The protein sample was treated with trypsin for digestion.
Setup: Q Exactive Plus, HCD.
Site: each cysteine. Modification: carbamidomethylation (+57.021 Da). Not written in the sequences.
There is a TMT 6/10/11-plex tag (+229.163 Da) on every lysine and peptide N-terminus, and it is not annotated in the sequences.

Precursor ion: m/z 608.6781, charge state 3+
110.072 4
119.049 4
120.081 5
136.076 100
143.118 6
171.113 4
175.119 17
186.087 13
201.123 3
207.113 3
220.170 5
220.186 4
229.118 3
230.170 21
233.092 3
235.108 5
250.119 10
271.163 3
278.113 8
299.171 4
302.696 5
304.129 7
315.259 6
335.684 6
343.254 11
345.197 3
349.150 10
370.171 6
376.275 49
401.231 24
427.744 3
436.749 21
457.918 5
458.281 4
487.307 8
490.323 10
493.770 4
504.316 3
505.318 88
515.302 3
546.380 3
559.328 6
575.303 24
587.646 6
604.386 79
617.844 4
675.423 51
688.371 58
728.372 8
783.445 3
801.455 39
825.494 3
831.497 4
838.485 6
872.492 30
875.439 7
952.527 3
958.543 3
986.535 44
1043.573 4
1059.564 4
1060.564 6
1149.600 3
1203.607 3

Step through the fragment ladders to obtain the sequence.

The precursor has m/z 608.6781 and charge 3+, which gives a neutral mass of 1823.012 Da.

y ions: C-terminus first, starting mass water plus a proton (19.018):
y1 376.275: +357.257 = K(+229.16)
y2 505.318: +129.043 = E
y3 604.386: +99.068 = V
y4 675.423: +71.037 = A
y5 838.485: +163.062 = Y
y6 952.527: +114.042 = N
Going from the last y ion to the whole peptide (MH+): 871.49 = residues left unassigned

b ions read from the N-terminal end; the starting point is a proton (1.007):
b1 345.197: +344.190 = D with the terminal +229.16
b2 458.281: +113.084 = L/I
b3 559.328: +101.047 = T
b4 688.371: +129.043 = E
b5 801.455: +113.084 = L/I
b6 872.492: +71.037 = A
b7 986.535: +114.043 = N
b8 1149.600: +163.065 = Y

Calculated mass 1823.008 Da; matched peptide DLTELANYAVEK. Note that the steps do not separate L from I.

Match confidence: firm, 99%
Ions assigned:
376.275: y1
505.318: y2
604.386: y3
302.696: y3 2+
675.423: y4
838.485: y5
952.527: y6
345.197: b1
458.281: b2
559.328: b3
688.371: b4
801.455: b5
872.492: b6
986.535: b7
1149.600: b8
487.307: y2-H2O
783.445: b5-H2O
1203.607: b9-NH3
958.543: a7
143.118: AV-CO internal
171.113: AV internal
186.087: AN internal
201.123: VE-CO internal
207.113: YA-CO internal
229.118: VE internal
235.108: YA internal
250.119: NY-CO internal
278.113: NY internal
299.171: LAN internal
349.150: ANY internal
136.076: imm. Y
230.170: whole tag
Likely interfering peptide: IFPPFPDR (2+, m/z 609.35): y1 175.119, b2 490.323, y6 728.372, b5 831.497, y7 875.439, b7 1043.573